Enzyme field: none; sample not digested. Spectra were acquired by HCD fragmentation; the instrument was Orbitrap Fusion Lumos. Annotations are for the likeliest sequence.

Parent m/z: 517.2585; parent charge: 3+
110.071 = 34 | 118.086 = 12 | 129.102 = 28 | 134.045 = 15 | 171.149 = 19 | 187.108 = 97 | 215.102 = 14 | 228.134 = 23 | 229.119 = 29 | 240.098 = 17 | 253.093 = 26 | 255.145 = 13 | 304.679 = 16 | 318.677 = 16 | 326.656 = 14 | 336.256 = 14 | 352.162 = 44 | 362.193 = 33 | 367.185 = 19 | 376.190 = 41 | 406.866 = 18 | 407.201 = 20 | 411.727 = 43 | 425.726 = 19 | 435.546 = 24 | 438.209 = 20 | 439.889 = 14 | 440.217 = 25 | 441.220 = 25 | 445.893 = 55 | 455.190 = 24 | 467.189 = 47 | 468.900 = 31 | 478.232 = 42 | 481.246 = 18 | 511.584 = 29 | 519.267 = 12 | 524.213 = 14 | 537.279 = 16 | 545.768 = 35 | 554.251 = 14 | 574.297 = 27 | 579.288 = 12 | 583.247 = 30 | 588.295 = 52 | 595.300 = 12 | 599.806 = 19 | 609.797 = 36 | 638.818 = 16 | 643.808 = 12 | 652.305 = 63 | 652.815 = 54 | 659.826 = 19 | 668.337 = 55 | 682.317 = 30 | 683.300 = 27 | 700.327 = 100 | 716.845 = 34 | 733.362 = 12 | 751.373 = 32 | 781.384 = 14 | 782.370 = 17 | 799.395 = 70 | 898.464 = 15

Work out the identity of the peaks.
y1+ +V (118.086) | y6+ (700.327) | y7+ +V (799.395) | y8+ +V (898.464) | y11++ +DGK (599.806) | y12++ +H (668.337) | y12+++ (445.893) | b2+ +DV (215.102) | b3+ +H (352.162) | b4+ +D (467.189) | b5+ +G (524.213) | b6+ +K (652.305) | b6++ (326.656) | b7+ +V (751.373) | b7++ (376.190) | b8++ +V (425.726) | b11++ +STH (588.295) | b12++ +E (652.815) | b13++ +Q (716.845) | y2-H2O+ (228.134) | y2-NH3+ (229.119) | y6-H2O+ (682.317) | y6-NH3+ (683.300) | y7-H2O+ (781.384) | y7-NH3+ (782.370) | y8-NH3++ (441.220) | y12-NH3++ (659.826) | b7-H2O+ (733.362) | b7-H2O++ (367.185) | b11-H2O++ (579.288) | b12-H2O++ (643.808) | a2+ (187.108) | precursor-NH3+++ (511.584) | internal HD (253.093) | internal HDGK (438.209) | internal STHE (455.190) | imm H (110.071)

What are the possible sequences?
DVHDGKVVSTHEQV (firm, 99%)